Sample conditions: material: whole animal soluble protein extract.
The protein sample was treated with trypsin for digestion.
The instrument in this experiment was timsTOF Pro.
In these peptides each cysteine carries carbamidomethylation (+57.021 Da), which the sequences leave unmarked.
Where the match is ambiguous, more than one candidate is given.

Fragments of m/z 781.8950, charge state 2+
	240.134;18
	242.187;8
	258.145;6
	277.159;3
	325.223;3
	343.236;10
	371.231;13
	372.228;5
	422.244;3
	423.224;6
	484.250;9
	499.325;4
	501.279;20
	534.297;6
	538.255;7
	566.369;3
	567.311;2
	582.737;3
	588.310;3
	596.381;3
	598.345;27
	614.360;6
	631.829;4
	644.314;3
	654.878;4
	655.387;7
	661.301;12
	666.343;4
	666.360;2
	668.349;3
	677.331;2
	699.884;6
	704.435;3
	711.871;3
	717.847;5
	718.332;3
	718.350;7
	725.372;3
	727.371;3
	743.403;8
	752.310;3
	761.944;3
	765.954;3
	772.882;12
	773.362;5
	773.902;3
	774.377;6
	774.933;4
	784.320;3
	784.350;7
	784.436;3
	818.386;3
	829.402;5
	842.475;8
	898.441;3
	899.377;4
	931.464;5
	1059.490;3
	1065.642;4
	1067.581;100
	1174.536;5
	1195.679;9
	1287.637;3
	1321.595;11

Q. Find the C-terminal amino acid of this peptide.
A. That is lysine (K).

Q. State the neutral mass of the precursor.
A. Subtract 1.00728 from the m/z and multiply the result by 2: 1561.775 Da.

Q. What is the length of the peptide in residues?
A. 12 residues in total.

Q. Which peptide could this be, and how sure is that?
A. KIFDETYKDFEK
How sure: 0.99

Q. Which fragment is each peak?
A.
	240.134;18 [?]
	242.187;8 [b2+]
	258.145;6 [y2-H2O+]
	277.159;3 [?]
	325.223;3 [?]
	343.236;10 [?]
	371.231;13 [?]
	372.228;5 [b3-NH3+]
	422.244;3 [?]
	423.224;6 [y3+]
	484.250;9 [?]
	499.325;4 [?]
	501.279;20 [?]
	534.297;6 [?]
	538.255;7 [y4+]
	566.369;3 [?]
	567.311;2 [?]
	582.737;3 [?]
	588.310;3 [?]
	596.381;3 [?]
	598.345;27 [?]
	614.360;6 [?]
	631.829;4 [?]
	644.314;3 [b10++]
	654.878;4 [?]
	655.387;7 [?]
	661.301;12 [y10++]
	666.343;4 [y5+]
	666.360;2 [?]
	668.349;3 [?]
	677.331;2 [?]
	699.884;6 [?]
	704.435;3 [?]
	711.871;3 [?]
	717.847;5 [y11++]
	718.332;3 [?]
	718.350;7 [y11++ isotope]
	725.372;3 [?]
	727.371;3 [?]
	743.403;8 [?]
	752.310;3 [?]
	761.944;3 [?]
	765.954;3 [?]
	772.882;12 [parent-H2O++]
	773.362;5 [parent-NH3++]
	773.902;3 [?]
	774.377;6 [?]
	774.933;4 [?]
	784.320;3 [?]
	784.350;7 [?]
	784.436;3 [?]
	818.386;3 [?]
	829.402;5 [y6+]
	842.475;8 [?]
	898.441;3 [?]
	899.377;4 [?]
	931.464;5 [?]
	1059.490;3 [y8+]
	1065.642;4 [?]
	1067.581;100 [?]
	1174.536;5 [y9+]
	1195.679;9 [?]
	1287.637;3 [b10+]
	1321.595;11 [y10+]